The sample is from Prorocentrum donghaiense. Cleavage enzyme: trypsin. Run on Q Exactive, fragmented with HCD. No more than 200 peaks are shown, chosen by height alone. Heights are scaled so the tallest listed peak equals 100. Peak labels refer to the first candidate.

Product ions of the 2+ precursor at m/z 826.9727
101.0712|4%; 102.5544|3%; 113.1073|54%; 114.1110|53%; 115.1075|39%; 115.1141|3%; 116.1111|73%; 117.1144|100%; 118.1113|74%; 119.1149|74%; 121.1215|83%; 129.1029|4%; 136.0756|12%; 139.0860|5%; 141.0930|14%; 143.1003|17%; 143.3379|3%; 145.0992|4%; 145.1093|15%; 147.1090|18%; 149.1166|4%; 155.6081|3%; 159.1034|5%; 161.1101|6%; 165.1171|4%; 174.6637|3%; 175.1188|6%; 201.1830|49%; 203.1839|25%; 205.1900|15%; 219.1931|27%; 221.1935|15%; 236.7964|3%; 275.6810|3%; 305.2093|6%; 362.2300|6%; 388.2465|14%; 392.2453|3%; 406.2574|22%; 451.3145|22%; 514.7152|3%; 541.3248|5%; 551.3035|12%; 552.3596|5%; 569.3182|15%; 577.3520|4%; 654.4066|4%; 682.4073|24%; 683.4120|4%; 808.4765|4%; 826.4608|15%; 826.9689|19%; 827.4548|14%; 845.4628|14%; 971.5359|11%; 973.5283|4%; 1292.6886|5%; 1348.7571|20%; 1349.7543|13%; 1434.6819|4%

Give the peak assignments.
ion	m/z
imm(Q)	101.0712
reporter	113.1073
reporter	114.1110
reporter	115.1075
reporter	115.1141
reporter	116.1111
reporter	117.1144
reporter	118.1113
reporter	119.1149
reporter	121.1215
imm(Y)	136.0756
intact tag	305.2093
b1	406.2574
y1	451.3145
a2	541.3248
b2-H2O	551.3035
y2	552.3596
b2	569.3182
a3	654.4066
b3	682.4073
b3 iso1	683.4120
y4	808.4765
precursor²⁺	826.9689
b4	845.4628
y5	971.5359
b5	973.5283

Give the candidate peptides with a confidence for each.
[iTRAQ8plex]-TYLYQQTK[iTRAQ8plex]
Confidence in the match: 99%

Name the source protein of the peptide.
fumarate hydratase (PCOR1329_LOCUS29434, A0ABN9SH53, Prorocentrum cordatum), residues 247 to 254; the same sequence is also encoded elsewhere (other genes: 2).

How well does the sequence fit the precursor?
From the calculated m/z, 826.9770, an error of -5.2 ppm follows.

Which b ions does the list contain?
b1, b2, b3, b4 and b5.